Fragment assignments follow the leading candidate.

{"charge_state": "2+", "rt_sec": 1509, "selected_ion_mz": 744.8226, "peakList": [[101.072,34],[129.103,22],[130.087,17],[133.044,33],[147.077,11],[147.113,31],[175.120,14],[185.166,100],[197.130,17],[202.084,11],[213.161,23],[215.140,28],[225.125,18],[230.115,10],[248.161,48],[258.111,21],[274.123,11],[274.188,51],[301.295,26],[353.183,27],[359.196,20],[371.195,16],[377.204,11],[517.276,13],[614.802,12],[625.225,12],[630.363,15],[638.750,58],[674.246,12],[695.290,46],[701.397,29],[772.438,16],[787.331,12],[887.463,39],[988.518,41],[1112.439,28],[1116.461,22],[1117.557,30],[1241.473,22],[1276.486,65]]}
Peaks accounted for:
| m/z | ion |
|---|---|
| 147.113 | y1 +K |
| 248.161 | y2 +T |
| 377.204 | y3 +E |
| 674.246 | y5 +C[Carbamidomethyl]D[Cation:Na] |
| 787.331 | y6 +I |
| 1116.461 | y9 +DDV |
| 1276.486 | y10 +C[Carbamidomethyl] |
| 638.750 | y10(2+) |
| 695.290 | y11(2+) +L |
| 213.161 | b2 +VL |
| 1112.439 | b9 |
| 1241.473 | b10 +E |
| 129.103 | y1-18 |
| 130.087 | y1-17 |
| 359.196 | y3-18 |
| 185.166 | a2 |
| 274.123 | internal LC[Carbamidomethyl] |
| 133.044 | immonium C(cam) |
Suggested sequence: VLC[Carbamidomethyl]DDVIC[Carbamidomethyl]DETK + a sodium ion in place of a proton (+21.982 Da) (site open) 90%
Protein's organism: Homo sapiens; Neutral mass: 1487.631 Da

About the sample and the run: Taxonomy: Homo sapiens. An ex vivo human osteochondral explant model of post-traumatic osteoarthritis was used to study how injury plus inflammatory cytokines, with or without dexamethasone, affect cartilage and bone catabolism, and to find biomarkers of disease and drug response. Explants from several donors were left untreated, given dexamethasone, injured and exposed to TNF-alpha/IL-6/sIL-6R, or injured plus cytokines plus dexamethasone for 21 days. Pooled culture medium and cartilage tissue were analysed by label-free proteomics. The sample: material: explant culture medium; clinical group: normal (Collins grade 0-1); treatment: no treatment; time: pooled medium days 3-21; medium: low-glucose phenol red-free DMEM. Digest: trypsin. The mass spectrometer used was Q Exactive HF-X, with HCD as the fragmentation method.